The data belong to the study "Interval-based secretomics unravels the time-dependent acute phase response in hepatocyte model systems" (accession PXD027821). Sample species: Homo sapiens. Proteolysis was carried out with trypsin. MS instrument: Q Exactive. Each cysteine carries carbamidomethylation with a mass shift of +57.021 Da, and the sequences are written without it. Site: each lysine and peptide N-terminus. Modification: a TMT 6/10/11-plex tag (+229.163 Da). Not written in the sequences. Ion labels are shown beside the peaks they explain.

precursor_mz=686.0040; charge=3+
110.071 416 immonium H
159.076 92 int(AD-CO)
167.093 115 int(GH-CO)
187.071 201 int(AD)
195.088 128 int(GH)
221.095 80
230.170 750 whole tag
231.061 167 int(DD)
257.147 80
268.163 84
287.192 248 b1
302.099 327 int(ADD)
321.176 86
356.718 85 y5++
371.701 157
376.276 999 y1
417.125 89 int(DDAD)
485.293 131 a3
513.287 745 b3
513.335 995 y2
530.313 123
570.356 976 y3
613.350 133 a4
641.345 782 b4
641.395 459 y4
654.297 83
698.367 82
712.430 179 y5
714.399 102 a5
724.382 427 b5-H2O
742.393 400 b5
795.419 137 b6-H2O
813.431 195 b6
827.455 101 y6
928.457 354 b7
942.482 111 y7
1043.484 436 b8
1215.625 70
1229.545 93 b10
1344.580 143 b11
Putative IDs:
1. GPEQTADDADDAAGHK (prob. 99%)
Mods: only the fixed ones
Formula: C79[13C]8H136N22[15N]2O33
Intensity explained: 93%
Cleavages seen: 14 of 15
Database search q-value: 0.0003
Source protein: Regulatory-associated protein of mTOR (RPTOR, Q8N122)
Position in protein: 933-948
Measured neutral mass: 2054.990 Da